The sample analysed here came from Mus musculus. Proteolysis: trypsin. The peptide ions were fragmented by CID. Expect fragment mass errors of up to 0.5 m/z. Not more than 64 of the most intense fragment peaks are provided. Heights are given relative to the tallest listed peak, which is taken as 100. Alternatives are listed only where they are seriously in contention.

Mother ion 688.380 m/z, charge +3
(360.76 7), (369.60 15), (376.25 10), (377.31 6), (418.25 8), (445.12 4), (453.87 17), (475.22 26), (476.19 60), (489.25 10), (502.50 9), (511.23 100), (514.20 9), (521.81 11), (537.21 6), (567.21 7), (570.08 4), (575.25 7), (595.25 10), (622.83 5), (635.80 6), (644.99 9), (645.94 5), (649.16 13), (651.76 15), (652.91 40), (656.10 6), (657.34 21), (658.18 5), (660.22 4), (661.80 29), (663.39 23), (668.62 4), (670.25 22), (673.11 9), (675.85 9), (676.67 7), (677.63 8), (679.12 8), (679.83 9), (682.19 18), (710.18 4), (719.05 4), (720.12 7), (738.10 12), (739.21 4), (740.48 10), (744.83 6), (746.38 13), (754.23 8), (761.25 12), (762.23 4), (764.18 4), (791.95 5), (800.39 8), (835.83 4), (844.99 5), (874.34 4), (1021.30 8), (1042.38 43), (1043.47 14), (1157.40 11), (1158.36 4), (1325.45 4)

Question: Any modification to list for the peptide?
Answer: Yes, this peptide has a TMT 6/10/11-plex tag on the N-terminus.

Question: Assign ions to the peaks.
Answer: 575.25: y5, 761.25: y6 +W, 874.34: y7 +L, 1042.38: y9 +PA, 521.81: y9(2+), 1157.40: y10 +D, 1325.45: y12 +PA, 663.39: y12(2+), 537.21: b3 +[+229.1629]-AVH, 738.10: b5 +SN, 369.60: b5(2+), 418.25: b6(2+) +P, 453.87: b7(2+) +A, 1021.30: b8 +D, 511.23: b8(2+), 595.25: b10(2+) +PA, 651.76: b11(2+) +L, 744.83: b12(2+) +W, 844.99: b14(2+) +SL, 835.83: b14-H2O(2+), 682.19: parent-H2O(3+), 739.21: b5 iso1, 762.23: y6 iso1, 1043.47: y9 iso1, 1158.36: y10 iso1

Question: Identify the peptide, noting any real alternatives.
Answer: {"[+229.1629]-AVHSNPADPALWSLLSR": "99%"}

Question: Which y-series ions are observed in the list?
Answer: y5, y6, y7, y9, y10 and y12.

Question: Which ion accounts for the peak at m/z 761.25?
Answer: The annotation at m/z 761.25 is y6, which stands for the last 6 residues (WSLLSR), charge 1+.

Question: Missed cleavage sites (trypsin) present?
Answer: No, none.